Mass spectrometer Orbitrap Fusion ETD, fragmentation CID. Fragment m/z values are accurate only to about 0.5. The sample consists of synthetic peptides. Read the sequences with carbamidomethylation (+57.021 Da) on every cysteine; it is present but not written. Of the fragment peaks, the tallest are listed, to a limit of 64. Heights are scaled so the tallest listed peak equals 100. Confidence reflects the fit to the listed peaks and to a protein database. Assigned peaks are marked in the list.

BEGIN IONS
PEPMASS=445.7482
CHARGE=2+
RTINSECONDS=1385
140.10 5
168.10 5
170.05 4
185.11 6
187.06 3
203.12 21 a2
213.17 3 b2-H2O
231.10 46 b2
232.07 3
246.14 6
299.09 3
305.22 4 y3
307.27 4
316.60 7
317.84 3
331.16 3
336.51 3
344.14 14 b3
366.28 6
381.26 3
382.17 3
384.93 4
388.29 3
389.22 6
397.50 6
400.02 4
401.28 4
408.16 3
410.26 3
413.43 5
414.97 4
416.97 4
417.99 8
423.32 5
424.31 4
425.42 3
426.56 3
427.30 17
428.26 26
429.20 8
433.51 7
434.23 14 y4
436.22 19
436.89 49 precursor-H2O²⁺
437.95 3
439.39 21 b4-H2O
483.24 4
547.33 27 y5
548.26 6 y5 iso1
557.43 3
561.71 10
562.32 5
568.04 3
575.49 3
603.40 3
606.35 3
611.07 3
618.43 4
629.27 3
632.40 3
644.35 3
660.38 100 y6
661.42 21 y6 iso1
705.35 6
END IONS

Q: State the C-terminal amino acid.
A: Lysine, written K.

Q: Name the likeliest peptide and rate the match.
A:
1. TELIESAK (0.95)